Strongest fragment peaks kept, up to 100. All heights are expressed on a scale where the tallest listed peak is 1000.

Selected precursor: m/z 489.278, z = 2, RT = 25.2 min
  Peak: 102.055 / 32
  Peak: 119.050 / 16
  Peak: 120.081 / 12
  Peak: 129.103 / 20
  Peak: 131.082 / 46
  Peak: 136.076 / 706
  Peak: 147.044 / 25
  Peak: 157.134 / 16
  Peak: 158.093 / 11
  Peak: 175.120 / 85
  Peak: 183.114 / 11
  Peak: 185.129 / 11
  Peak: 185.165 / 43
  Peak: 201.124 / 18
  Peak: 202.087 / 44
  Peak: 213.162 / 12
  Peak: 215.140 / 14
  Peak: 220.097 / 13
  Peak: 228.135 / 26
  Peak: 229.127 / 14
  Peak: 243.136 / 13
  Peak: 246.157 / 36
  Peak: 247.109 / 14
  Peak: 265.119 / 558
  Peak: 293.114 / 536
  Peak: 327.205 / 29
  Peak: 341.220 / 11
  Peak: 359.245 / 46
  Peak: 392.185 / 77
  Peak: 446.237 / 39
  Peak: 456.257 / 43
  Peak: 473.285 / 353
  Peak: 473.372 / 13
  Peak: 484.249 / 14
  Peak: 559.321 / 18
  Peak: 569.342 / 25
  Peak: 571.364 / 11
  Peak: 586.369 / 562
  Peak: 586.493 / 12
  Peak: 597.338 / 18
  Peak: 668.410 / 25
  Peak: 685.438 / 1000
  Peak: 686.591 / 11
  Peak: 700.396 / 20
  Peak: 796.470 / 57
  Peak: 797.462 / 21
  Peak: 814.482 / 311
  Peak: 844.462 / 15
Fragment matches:
175.120,y1 +R
246.157,y2 +A
359.245,y3 +L
473.285,y4 +N
586.369,y5 +I
685.438,y6 +V
814.482,y7 +E
293.114,b2 +YE
392.185,b3 +V
158.093,y1-17
229.127,y2-17
456.257,y4-17
569.342,y5-17
668.410,y6-17
796.470,y7-18
797.462,y7-17
265.119,a2
157.134,int LA-28
185.129,int LA
185.165,int VI-28
213.162,int VI
228.135,int IN
327.205,int VIN
341.220,int INL
102.055,imm(E)
136.076,imm(Y)
Top candidate: YEVINLAR
Probability correct: 99%
Molecular formula: C44H72N12O13
Matched intensity: 92%
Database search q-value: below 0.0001
Protein match: Large ribosomal subunit protein uL15 (rplO, Q72CG1)
Position in protein: 74-81
Order not shown by the fragments: none

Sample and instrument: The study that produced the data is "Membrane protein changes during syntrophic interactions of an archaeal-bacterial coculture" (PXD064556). Organisms in this study: Nitratidesulfovibrio vulgaris str. Hildenborough and Methanococcus maripaludis S2. Recorded for this sample: material: whole cells; medium: CCMA medium, anaerobic, 37 °C; time: stationary phase. Enzymatic digestion was performed using trypsin. Fragment spectra were generated by HCD and measured on Orbitrap Exploris 480.